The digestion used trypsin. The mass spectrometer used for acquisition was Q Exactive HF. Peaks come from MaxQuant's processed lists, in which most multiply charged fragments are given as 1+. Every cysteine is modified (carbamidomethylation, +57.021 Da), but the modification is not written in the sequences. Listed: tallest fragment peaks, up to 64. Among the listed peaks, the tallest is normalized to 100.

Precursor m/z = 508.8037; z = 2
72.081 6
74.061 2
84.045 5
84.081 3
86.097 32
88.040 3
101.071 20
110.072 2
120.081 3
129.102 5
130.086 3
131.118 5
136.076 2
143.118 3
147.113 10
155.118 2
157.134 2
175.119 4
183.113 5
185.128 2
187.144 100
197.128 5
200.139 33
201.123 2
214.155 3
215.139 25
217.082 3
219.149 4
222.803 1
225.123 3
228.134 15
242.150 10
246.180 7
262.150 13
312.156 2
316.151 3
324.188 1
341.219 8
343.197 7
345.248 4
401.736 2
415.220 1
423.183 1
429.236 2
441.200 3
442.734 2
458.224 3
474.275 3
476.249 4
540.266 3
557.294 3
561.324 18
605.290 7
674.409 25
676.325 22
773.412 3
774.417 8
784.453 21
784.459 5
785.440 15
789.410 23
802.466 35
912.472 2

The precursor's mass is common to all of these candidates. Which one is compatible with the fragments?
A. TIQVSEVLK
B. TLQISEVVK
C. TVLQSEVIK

(B)
Counting the matched b and y ions gives 6 for A, 9 for B and 2 for C.

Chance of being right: 0.99
Explained peaks: y1 (147.113); y2 (246.180); y3 (345.248); y5 (561.324); y6 (674.409); y7 (802.466); y7^2 (401.736); b2 (215.139); b3 (343.197); y1-H2O (129.102); y1-NH3 (130.086); y7-H2O (784.459); y7-NH3 (785.440); b2-H2O (197.128); a1 (74.061); a2 (187.144); internal-IS-H2O (183.113); internal-IS (201.123); internal-LQ-CO (214.155); internal-SE (217.082); internal-LQ (242.150); internal-SEV (316.151); internal-SEVV (415.220); internal-ISEV (429.236); internal-QISE (458.224); immonium V (72.081); immonium E-H2O (84.045); immonium K-NH3 (84.081); immonium L/I (86.097); immonium Q (101.071)